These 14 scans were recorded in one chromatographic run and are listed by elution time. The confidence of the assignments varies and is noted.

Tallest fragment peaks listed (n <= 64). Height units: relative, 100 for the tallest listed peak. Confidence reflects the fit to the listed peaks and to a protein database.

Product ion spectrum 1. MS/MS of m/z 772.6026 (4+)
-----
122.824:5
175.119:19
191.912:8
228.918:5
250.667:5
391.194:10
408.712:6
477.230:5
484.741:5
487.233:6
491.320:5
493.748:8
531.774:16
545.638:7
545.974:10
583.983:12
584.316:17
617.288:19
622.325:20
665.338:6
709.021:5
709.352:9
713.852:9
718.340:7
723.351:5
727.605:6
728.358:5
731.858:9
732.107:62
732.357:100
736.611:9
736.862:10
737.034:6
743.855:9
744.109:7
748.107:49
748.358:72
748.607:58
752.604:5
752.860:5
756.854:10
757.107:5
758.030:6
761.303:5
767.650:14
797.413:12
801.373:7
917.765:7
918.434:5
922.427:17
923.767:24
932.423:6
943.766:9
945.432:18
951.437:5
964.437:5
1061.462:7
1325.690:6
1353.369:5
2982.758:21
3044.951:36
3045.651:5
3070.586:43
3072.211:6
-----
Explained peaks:
175.119  y1
391.194  y3
531.774  b6++
617.288  y5
718.340  y6
748.107  precursor-H3PO4++++
748.358  precursor-H3PO4++++ 13C
748.607  precursor-H3PO4++++ 13C2
801.373  y7-CH4SO
964.437  y14-H3PO4++
1061.462  y9-CH4SO
Possible identities: {"(tmtpro)-ELDREDK(tmtpro)AS(ph)DDEMM(ox)TPESER": "weak, 50%", "(tmtpro)-ELDREDK(tmtpro)AS(ph)DDEM(ox)MTPESER": "very weak, 35%"}
Same sequence; the site is what is uncertain.
Protein's organism: Mus musculus

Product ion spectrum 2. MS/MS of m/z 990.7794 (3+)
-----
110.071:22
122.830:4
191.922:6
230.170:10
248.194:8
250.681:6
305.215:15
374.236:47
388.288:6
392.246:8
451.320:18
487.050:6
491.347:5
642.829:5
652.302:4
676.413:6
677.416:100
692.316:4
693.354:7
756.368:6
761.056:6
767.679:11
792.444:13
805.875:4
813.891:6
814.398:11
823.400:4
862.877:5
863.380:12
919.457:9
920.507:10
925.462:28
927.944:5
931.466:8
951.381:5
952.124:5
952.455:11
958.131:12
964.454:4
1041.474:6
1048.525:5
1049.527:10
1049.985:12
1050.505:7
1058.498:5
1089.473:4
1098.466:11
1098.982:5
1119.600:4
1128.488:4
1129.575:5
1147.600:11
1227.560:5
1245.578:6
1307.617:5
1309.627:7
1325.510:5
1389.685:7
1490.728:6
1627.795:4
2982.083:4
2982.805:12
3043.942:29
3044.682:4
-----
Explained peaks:
110.071  immonium H
305.215  cleaved tag
451.320  y1
642.829  b10-H3PO4++
652.302  b3-H2O
677.416  y3
693.354  b11-H3PO4++
767.679  y18+++
792.444  y4
814.398  y12-H3PO4++
862.877  b14-H3PO4++
863.380  y12++
920.507  y5
958.131  precursor-H3PO4+++
1041.474  b7-H2O
1048.525  b8-H3PO4
1049.527  y6
1058.498  y17-H3PO4++
1098.466  b18-H3PO4++
1098.982  y17-NH3++
1128.488  b8-H2O
1147.600  b9-H3PO4
1227.560  b9-H2O
1245.578  b9
1389.685  y10-H3PO4
1490.728  y11-H3PO4
1627.795  y12-H3PO4
Possible identities: {"(tmtpro)-S(ph)PTSTNSSVHTGS(ph)DVEQDPEK(tmtpro)": "moderate, 75%", "(tmtpro)-SPT(ph)STNSSVHTGS(ph)DVEQDPEK(tmtpro)": "very weak, 10%", "(tmtpro)-SPTS(ph)TNSSVHTGS(ph)DVEQDPEK(tmtpro)": "very weak, 10%"}
Same sequence; the site is what is uncertain.
Protein's organism: Mus musculus

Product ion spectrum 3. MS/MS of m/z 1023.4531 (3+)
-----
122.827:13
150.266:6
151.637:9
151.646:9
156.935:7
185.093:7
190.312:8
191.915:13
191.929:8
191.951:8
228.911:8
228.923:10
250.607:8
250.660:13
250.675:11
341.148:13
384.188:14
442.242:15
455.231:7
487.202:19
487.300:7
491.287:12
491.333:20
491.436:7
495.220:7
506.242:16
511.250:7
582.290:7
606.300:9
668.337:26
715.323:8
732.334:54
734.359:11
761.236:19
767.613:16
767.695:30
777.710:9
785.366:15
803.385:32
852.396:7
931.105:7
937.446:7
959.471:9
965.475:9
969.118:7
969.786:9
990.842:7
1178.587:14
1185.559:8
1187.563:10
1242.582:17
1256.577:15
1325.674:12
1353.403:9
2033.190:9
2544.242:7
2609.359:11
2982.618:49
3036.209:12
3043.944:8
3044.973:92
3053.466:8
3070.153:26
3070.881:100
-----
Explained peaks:
442.242  y4-CH4SO
506.242  y4
606.300  b3
668.337  y6-CH4SO
732.334  y6
734.359  b4
803.385  b5-H3PO4
959.471  y8
1178.587  y11-CH4SO
1185.559  y10
1187.563  b9-H3PO4
1242.582  y11
Possible identities: {"(tmtpro)-DGEQS(ph)PSEASPSAQAGPENIPEPM(ox)SR": "strong, 85%"}
Backbone bonds with an ion: 7 of 25
Protein's organism: Mus musculus

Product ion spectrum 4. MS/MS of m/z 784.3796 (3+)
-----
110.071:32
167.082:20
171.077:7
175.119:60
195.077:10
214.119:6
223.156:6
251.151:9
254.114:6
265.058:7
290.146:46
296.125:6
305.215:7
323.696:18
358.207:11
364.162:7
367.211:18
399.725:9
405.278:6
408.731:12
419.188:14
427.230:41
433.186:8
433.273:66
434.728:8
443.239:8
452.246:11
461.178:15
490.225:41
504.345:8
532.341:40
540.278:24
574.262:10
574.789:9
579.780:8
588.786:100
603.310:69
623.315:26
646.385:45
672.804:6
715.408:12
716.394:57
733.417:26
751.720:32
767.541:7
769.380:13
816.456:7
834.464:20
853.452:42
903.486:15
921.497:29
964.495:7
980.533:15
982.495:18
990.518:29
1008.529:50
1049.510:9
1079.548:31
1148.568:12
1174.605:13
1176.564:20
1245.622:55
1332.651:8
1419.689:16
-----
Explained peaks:
110.071  immonium H
175.119  y1
214.119  internal VN
223.156  internal HL-CO
251.151  internal HL
265.058  internal PS(ph)
290.146  y2
305.215  cleaved tag
364.162  internal PEH
405.278  a1
419.188  y3
427.230  y7++
433.273  b1
490.225  y4
504.345  a2
532.341  b2
540.278  y9++
574.789  y10-H3PO4++
603.310  y5
623.315  y11-H3PO4++
646.385  b3
715.408  b4-H2O
716.394  y6
733.417  b4
751.720  precursor-H3PO4+++
769.380  b12-H3PO4++
816.456  b5-H2O
834.464  b5
853.452  y7
903.486  b6-H2O
921.497  b6
980.533  a7
982.495  y8
990.518  b7-H2O
1008.529  b7
1079.548  y9
1148.568  y10-H3PO4
1174.605  b9-H3PO4
1245.622  y11-H3PO4
1332.651  y12-H3PO4
1419.689  y13-H3PO4
Possible identities: {"(tmtpro)-QVNSTSSPS(ph)PEHLLAEDR": "very strong, 99%"}
Backbone bonds with an ion: 16 of 17
Protein's organism: Mus musculus

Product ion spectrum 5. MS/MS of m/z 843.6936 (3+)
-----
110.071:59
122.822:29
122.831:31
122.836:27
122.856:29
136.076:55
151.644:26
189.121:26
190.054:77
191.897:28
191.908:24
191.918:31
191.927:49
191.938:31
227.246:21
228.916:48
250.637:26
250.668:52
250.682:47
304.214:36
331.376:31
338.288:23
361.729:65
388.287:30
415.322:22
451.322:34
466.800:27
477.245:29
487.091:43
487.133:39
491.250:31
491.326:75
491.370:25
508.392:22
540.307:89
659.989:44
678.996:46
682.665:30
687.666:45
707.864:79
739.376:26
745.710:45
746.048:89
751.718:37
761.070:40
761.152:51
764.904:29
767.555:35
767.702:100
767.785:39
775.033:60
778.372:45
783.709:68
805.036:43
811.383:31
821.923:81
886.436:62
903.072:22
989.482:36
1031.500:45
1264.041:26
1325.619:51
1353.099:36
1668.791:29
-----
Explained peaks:
110.071  immonium H
136.076  immonium Y
190.054  b1
304.214  y2++
361.729  y3++
451.322  y1
540.307  y6++
707.864  y9++
821.923  y11++
886.436  y12++
989.482  y14-H3PO4++
Possible identities: {"(ac)-M(ox)YTS(ph)HEDIGYDLEDDRK(tmtpro)": "strong, 90%", "(ac)-M(ox)YT(ph)SHEDIGYDLEDDRK(tmtpro)": "very weak, 5%"}
Same sequence; the site is what is uncertain.
Backbone bonds with an ion: 8 of 16
Protein's organism: Mus musculus

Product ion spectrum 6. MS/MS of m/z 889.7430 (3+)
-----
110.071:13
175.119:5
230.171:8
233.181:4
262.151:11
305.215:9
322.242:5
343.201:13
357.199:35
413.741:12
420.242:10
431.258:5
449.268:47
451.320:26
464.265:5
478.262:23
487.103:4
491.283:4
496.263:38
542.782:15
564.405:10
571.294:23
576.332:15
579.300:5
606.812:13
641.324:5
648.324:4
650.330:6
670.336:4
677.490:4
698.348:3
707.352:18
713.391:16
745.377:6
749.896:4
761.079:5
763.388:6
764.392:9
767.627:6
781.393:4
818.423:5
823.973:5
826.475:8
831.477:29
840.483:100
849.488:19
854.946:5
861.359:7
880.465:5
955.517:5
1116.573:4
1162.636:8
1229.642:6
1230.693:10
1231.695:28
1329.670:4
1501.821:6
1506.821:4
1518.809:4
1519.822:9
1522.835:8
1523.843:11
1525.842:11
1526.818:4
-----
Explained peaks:
110.071  immonium H
175.119  y1
262.151  y2
305.215  cleaved tag
357.199  b4++
413.741  b5++
420.242  b1
478.262  b6++
496.263  y4
542.782  b7++
571.294  b8++
576.332  b3
579.300  y5-H3PO4
606.812  b9++
641.324  b10-H2O++
650.330  b10++
698.348  b12-H2O++
707.352  b12++
713.391  b4
763.388  y7-H3PO4
826.475  b5
854.946  b15-H3PO4++
861.359  y7
955.517  b6
Possible identities: {"(tmtpro)-DVGHLEEGASGGLLS(ph)PST(ph)PHSR": "strong, 95%"}
Backbone bonds with an ion: 14 of 21
Protein's organism: Mus musculus

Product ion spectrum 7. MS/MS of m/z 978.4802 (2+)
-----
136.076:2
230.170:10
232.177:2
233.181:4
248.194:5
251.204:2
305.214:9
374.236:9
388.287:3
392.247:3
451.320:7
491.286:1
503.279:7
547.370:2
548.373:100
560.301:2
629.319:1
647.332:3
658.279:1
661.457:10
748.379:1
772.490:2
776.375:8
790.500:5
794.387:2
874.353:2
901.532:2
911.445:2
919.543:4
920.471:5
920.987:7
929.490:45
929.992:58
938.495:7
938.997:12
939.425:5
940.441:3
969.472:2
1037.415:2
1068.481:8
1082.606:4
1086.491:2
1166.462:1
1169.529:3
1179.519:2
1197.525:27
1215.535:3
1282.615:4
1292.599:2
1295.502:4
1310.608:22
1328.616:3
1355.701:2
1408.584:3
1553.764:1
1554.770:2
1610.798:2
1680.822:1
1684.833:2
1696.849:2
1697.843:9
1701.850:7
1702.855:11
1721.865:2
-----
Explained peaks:
136.076  immonium Y
305.214  cleaved tag
451.320  y1
503.279  b2-H3PO4
548.373  y2
560.301  b3-H3PO4
647.332  b4-H3PO4
658.279  b3
661.457  y3
772.490  y4-H2O
776.375  b5-H3PO4
790.500  y4
874.353  b5
901.532  y5-H2O
919.543  y5
929.490  precursor-H3PO4++
929.992  precursor-H3PO4++ 13C
969.472  precursor-H2O++
1037.415  b6
1068.481  b7-H3PO4
1082.606  y6
1166.462  b7
1197.525  b8-H3PO4
1295.502  b8
1310.608  b9-H3PO4
1355.701  y9
1408.584  b9
Possible identities: {"(tmtpro)-S(ph)EGSEYEELPK(tmtpro)": "moderate, 65%", "(tmtpro)-S(ph)EGSEYEEIPK(tmtpro)": "very weak, 35%"}
The sequence fits with Ile and with Leu.

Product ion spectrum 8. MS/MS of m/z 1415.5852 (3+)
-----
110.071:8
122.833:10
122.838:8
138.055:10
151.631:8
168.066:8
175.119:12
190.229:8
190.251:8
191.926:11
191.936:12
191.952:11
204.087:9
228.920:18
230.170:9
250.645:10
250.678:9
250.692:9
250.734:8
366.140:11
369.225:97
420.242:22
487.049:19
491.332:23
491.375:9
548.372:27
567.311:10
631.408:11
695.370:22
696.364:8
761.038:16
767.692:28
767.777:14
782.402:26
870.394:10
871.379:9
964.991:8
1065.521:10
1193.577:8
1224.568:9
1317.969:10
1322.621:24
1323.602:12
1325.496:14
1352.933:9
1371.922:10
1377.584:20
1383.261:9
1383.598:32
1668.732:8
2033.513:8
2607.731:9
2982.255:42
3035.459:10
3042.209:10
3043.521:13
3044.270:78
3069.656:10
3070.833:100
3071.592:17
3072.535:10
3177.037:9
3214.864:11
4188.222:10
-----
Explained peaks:
110.071  immonium H
175.119  y1
369.225  y3
420.242  b1
567.311  b2
695.370  b3
782.402  b4
870.394  y8-H3PO4
1065.521  b7
1193.577  b8
1322.621  b9
Possible identities: {"(tmtpro)-DFQSPGEQEPLSSEENYHSSC(cam)FSQSDSQC(cam)GS(ph)PPR": "weak, 60%", "(tmtpro)-DFQSPGEQEPLSSEENYHSSC(cam)FSQSDS(ph)QC(cam)GSPPR": "very weak, 10%"}
Same sequence; the site is what is uncertain.

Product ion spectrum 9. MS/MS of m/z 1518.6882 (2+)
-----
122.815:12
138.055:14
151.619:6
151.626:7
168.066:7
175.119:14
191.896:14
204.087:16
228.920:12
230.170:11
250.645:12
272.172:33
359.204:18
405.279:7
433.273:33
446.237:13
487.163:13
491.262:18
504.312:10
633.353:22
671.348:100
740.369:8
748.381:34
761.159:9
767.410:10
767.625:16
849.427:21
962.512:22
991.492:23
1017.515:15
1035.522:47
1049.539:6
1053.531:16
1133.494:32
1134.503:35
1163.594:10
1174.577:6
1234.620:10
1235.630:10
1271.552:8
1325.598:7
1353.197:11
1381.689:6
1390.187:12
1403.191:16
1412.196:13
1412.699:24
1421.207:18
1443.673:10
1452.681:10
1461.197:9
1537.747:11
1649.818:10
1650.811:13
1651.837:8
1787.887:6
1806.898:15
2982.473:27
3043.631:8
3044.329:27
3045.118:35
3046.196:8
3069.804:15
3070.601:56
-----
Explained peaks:
175.119  y1
272.172  y2
359.204  y3
405.279  a1
433.273  b1
446.237  y4
504.312  b2
633.353  b3
671.348  y6
740.369  y7-H3PO4
748.381  b4
849.427  b5
962.512  b6
1035.522  y10-H3PO4
1049.539  b7
1133.494  y10
1134.503  y10 13C
1163.594  b8
1234.620  b9
1235.630  b9 13C
1649.818  b13
1650.811  b13 13C
Possible identities: {"(tmtpro)-QAEDTISNASSQLSS(ph)PPTS(ph)PQSSPR": "strong, 85%", "(tmtpro)-QAEDTISNAS(ph)SQLSSPPTS(ph)PQSSPR": "very weak, 10%"}
Same sequence; the site is what is uncertain.
Backbone bonds with an ion: 16 of 24
Protein's organism: Mus musculus

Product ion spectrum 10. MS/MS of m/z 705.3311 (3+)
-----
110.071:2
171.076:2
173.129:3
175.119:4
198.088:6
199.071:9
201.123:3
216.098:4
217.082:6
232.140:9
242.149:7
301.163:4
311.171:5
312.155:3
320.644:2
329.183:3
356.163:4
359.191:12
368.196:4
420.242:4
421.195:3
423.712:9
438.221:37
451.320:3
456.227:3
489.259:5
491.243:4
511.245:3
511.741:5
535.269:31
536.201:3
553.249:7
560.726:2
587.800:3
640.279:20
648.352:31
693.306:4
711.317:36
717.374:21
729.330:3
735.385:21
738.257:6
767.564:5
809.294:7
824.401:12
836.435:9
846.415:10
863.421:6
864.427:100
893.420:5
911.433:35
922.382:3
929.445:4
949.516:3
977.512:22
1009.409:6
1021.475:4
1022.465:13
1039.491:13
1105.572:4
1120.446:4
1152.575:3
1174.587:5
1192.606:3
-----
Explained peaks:
110.071  immonium H
173.129  internal IS-CO
175.119  y1
198.088  internal QS-H2O
199.071  internal SE-H2O
201.123  internal IS
216.098  internal QS
217.082  internal SE
232.140  y2
242.149  internal IQ
301.163  y3-H3PO4
311.171  internal IQS-H2O
320.644  y6-H3PO4++
329.183  internal IQS
356.163  y7-H3PO4++
359.191  internal SLAS
420.242  b1
438.221  y4-H3PO4
535.269  b2
536.201  y4
553.249  y5-H3PO4
560.726  y10-NH3++
640.279  y6-H3PO4
648.352  b3
711.317  y7-H3PO4
717.374  b4-H2O
735.385  b4
738.257  y6
809.294  y7
824.401  y8-H3PO4
836.435  a5
846.415  b5-H2O
864.427  b5
911.433  y9-H3PO4
922.382  y8
949.516  a6
977.512  b6
1009.409  y9
1039.491  y10-H3PO4
1105.572  b7
1120.446  y10-NH3
1152.575  y11-H3PO4
1174.587  b8-H2O
1192.606  b8
Possible identities: {"(tmtpro)-DDISEIQSLASDHS(ph)GR": "very strong, 99%"}
Backbone bonds with an ion: 13 of 15
Protein's organism: Mus musculus

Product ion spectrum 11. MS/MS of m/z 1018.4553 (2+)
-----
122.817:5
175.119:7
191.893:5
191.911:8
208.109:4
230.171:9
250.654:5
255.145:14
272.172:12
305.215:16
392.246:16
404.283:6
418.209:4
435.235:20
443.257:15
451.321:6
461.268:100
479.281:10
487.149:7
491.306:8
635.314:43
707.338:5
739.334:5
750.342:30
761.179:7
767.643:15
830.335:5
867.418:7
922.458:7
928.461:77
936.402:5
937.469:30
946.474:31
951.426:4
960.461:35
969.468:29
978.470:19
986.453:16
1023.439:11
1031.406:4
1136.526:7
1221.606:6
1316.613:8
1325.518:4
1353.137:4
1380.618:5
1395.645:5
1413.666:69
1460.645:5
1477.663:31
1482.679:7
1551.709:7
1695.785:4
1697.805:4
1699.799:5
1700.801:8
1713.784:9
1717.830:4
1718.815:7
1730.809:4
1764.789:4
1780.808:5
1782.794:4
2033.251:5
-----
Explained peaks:
175.119  y1
255.145  y2-NH3
272.172  y2
305.215  cleaved tag
392.246  b1
418.209  y3-NH3
435.235  y3
461.268  b2-H3PO4
635.314  y5
707.338  y13-CH4SO++
739.334  y13++
750.342  y6
936.402  y8
969.468  precursor-H3PO4++
986.453  precursor-CH4SO++
1023.439  y9
1136.526  y10
1316.613  y12-CH4SO
1380.618  y12
1413.666  y13-CH4SO
1460.645  y13-NH3
1477.663  y13
Possible identities: {"(tmtpro)-SS(ph)PPM(ox)LSADDAEYPR": "very strong, 99%"}
Backbone bonds with an ion: 11 of 14
Protein's organism: Mus musculus

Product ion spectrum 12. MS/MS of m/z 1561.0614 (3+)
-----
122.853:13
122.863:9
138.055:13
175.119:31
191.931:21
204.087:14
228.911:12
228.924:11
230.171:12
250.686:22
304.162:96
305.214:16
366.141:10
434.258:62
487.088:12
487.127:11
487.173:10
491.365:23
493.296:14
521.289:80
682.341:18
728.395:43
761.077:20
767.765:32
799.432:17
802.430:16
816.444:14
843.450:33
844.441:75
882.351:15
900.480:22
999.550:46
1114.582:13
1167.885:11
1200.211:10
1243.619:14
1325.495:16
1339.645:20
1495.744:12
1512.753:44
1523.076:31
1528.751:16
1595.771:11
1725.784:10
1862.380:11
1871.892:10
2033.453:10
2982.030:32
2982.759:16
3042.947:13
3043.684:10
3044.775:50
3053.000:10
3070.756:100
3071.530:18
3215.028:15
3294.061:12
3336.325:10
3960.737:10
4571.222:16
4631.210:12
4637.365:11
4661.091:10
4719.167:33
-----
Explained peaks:
175.119  y1
304.162  y2
305.214  cleaved tag
434.258  b1
493.296  a2
521.289  b2
728.395  y6
799.432  y7
843.450  b5
900.480  y8
999.550  y9
1114.582  y10
1243.619  y11
1512.753  y14
Possible identities: {"(tmtpro)-ESPPQPPADDGAEEPGSETSDAK(tmtpro)ST(ph)PTAEDVTAPLVDER": "very weak, 35%", "(tmtpro)-ESPPQPPADDGAEEPGSETS(ph)DAK(tmtpro)STPTAEDVTAPLVDER": "very weak, 15%", "(tmtpro)-ESPPQPPADDGAEEPGS(ph)ETSDAK(tmtpro)STPTAEDVTAPLVDER": "very weak, 15%", "(tmtpro)-ESPPQPPADDGAEEPGSETSDAK(tmtpro)S(ph)TPTAEDVTAPLVDER": "very weak, 15%"}
Same sequence; the site is what is uncertain.

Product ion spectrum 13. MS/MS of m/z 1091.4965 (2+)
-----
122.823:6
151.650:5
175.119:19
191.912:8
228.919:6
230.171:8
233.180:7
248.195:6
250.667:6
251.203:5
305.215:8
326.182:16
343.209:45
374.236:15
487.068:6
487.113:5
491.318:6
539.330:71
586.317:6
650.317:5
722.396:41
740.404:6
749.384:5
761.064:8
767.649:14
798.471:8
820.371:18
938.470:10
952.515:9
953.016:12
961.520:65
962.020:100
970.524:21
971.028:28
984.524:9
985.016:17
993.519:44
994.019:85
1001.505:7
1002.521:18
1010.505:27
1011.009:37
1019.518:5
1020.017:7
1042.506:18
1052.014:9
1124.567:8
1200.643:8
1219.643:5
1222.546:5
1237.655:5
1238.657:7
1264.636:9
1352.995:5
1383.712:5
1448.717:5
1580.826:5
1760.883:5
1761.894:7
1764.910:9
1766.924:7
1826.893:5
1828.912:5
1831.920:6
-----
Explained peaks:
175.119  y1
305.215  cleaved tag
326.182  y3-NH3
343.209  y3
539.330  y5
650.317  b3-H3PO4
722.396  y8-H3PO4
749.384  b4-H3PO4
820.371  y8
938.470  y10-H3PO4
1042.506  precursor-H3PO4++
1124.567  y12-H3PO4
1222.546  y12
1237.655  y13-H3PO4
1238.657  y13-H3PO4 13C
1264.636  b9-H3PO4
Possible identities: {"(tmtpro)-S(ph)M(ox)EVLSVTDGGS(ph)PVPAR": "very strong, 99%"}
Backbone bonds with an ion: 5 of 16
Protein's organism: Mus musculus

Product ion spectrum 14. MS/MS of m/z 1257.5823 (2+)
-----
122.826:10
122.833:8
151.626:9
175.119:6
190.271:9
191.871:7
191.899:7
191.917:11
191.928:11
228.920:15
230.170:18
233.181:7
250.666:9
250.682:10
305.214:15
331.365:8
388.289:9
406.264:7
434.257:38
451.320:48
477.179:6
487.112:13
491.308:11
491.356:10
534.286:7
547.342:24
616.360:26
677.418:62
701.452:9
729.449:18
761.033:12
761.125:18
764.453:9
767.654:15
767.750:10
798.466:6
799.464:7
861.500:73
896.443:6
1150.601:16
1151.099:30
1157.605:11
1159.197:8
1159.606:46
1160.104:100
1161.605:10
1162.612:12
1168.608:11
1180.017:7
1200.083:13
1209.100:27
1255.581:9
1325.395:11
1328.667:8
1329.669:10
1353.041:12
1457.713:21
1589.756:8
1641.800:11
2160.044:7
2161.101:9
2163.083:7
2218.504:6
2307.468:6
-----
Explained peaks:
305.214  cleaved tag
406.264  a1
434.257  b1
451.320  y1
547.342  b2
616.360  b3-H3PO4
677.418  y3
729.449  b4-H3PO4
764.453  y4
861.500  y5
896.443  b5-H3PO4
1161.605  y8
1162.612  y8 13C
1255.581  b8-H3PO4
1589.756  y12-H3PO4
Possible identities: {"(tmtpro)-ELS(ph)LS(ph)TEEGNEPSPEK(tmtpro)": "moderate, 80%", "(tmtpro)-ELS(ph)LST(ph)EEGNEPSPEK(tmtpro)": "very weak, 20%"}
Same sequence; the site is what is uncertain.
Protein's organism: Mus musculus

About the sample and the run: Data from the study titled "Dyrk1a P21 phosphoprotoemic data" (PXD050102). Organism of origin: Mus musculus. Sample details: material: whole brain; time: postnatal day 21; extract: phosphopeptide immunoaffinity enrichment. Peptides were produced with trypsin as the protease. Fragmentation by HCD; spectra measured on Orbitrap Fusion.